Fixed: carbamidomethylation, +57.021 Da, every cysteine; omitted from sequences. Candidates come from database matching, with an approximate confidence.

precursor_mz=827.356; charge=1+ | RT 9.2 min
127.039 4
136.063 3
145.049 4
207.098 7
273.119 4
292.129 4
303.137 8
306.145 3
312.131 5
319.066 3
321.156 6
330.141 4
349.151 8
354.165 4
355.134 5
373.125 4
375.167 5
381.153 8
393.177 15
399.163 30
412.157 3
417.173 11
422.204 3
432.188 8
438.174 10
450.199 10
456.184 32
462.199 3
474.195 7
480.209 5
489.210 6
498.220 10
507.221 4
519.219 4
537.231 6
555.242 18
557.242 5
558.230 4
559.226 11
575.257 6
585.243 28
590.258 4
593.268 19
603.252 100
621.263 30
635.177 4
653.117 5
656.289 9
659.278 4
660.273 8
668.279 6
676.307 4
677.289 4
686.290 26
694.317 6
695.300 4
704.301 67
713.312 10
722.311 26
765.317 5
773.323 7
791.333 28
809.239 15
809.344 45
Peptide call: GGGTGSGFTS (almost certain, 99%)
Mods: none; Formula: C33H50N10O15; Intensity explained: 64%; Bond coverage: 8 of 9; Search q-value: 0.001; Observed mass: 826.349 Da; Residues whose order the peaks leave open: none
Fragment assignments:
127.039 4 ?
136.063 3 ?
145.049 4 ?
207.098 7 y2+
273.119 4 b4+
292.129 4 int. SGF
303.137 8 ?
306.145 3 int. GFT
312.131 5 b5-H2O+
319.066 3 ?
321.156 6 ?
330.141 4 b5+
349.151 8 int. GSGF
354.165 4 y3+
355.134 5 ?
373.125 4 ?
375.167 5 ?
381.153 8 ?
393.177 15 y4-H2O+
399.163 30 b6-H2O+
412.157 3 ?
417.173 11 b6+
422.204 3 ?
432.188 8 ?
438.174 10 ?
450.199 10 ?
456.184 32 b7-H2O+
462.199 3 ?
474.195 7 b7+
480.209 5 y5-H2O+
489.210 6 ?
498.220 10 y5+
507.221 4 ?
519.219 4 ?
537.231 6 y6-H2O+
555.242 18 y6+
557.242 5 ?
558.230 4 ?
559.226 11 ?
575.257 6 ?
585.243 28 ?
590.258 4 ?
593.268 19 a8+
603.252 100 b8-H2O+
621.263 30 b8+
635.177 4 ?
653.117 5 ?
656.289 9 y7+
659.278 4 ?
660.273 8 ?
668.279 6 ?
676.307 4 ?
677.289 4 ?
686.290 26 ?
694.317 6 a9+
695.300 4 y8-H2O+
704.301 67 b9-H2O+
713.312 10 y8+
722.311 26 b9+
765.317 5 ?
773.323 7 ?
791.333 28 ?
809.239 15 ?
809.344 45 parent-H2O+

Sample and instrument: In terms of species, the sample is from Homo sapiens. Sample details: strain: A375; material: melanoma cells; genotype: wild type; extract: MHC class I immunopeptides (mild acid elution); method: Orbitrap Astral, data dependent acquisition. These are peptides measured without any protease digest. The spectra were recorded with HCD fragmentation.